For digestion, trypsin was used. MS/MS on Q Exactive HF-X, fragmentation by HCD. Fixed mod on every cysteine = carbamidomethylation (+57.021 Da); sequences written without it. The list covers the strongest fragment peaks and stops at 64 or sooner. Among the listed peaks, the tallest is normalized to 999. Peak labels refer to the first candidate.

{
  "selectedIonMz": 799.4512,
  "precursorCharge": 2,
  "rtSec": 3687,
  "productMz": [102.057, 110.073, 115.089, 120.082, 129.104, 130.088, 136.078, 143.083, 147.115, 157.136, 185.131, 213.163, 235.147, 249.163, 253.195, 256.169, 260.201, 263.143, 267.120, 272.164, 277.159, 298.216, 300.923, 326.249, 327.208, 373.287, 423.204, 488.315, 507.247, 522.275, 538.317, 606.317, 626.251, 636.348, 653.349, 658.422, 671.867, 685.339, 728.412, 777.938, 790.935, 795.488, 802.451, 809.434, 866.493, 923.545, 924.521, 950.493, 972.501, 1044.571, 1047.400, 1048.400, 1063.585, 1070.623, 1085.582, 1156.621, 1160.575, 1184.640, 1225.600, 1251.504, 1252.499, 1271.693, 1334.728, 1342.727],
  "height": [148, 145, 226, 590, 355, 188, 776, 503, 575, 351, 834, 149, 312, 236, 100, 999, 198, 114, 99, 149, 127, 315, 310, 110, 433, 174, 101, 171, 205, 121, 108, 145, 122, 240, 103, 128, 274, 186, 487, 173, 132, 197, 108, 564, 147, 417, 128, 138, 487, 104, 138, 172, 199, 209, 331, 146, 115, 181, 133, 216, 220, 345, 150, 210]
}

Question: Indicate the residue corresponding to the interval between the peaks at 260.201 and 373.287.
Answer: The spacing of 113.086 matches leucine or isoleucine (L/I), whose residue mass is 113.084.

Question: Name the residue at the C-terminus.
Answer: The residue is lysine (K).

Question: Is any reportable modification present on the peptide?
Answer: Yes. Modification list: carbamylation on the N-terminus.

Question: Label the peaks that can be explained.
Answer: y1 +K 147.115, y2 +L 260.201, y3 +L 373.287, y4 +D 488.315, y6 +AV 658.422, y7 +H 795.488, y9 +GA 923.545, y10 +F 1070.623, y12 +SN 1271.693, y12++ 636.348, y13 +A 1342.727, y13++ 671.867, y14++ +L 728.412, b1 +[Carbamyl]-V 143.083, b2 +L 256.169, b3 +A 327.208, b12 1225.600, y1-H2O 129.104, y1-NH3 130.088, a1 115.089, parent-NH3++ 790.935, internal LA-CO 157.136, internal LA 185.131, internal LAS 272.164, internal HAVD 423.204, Imm-H 110.073, Imm-F 120.082

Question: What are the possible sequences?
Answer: [Carbamyl]-VLASNFGAHAVDLLK, high, 90%

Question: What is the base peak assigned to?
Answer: That peak, m/z 256.169, is b2: the first 2 residues (VL), charge 1+.